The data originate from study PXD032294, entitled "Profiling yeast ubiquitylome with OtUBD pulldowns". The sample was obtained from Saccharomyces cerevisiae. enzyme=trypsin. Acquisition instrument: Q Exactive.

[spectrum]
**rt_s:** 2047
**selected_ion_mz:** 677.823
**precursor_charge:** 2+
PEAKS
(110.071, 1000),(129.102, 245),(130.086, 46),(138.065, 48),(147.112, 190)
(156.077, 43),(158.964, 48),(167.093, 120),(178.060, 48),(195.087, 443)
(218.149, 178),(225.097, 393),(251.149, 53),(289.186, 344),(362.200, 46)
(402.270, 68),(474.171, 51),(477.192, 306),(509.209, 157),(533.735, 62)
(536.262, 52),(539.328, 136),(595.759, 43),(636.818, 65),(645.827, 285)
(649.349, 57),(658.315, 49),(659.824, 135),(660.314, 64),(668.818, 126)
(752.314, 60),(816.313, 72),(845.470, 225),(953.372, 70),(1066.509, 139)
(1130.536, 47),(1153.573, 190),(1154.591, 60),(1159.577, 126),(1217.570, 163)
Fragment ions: y1 at 147.11, y2 at 218.15, y3 at 289.19, y4 at 402.27, y5 at 539.33, y10 at 1130.54, y11 at 1217.57, b2 at 225.10, b7 at 816.31, b8 at 953.37, b8 2+ at 477.19, b9 2+ at 533.74, y1-H2O at 129.10, y1-NH3 at 130.09, y11-CH4SO at 1153.57, b7-CH4SO at 752.31, b11-H2O 2+ at 595.76, prec-CH4SO 2+ at 645.83, prec-H2O 2+ at 668.82, int HI at 251.15, Imm-H at 110.07
Candidates:
* HSEEM[Oxidation]SVHIAAK: 0.99
Modified residues: oxidation on M5 | Calculated monoisotopic mass: 1353.6347 Da | Organism: Saccharomyces cerevisiae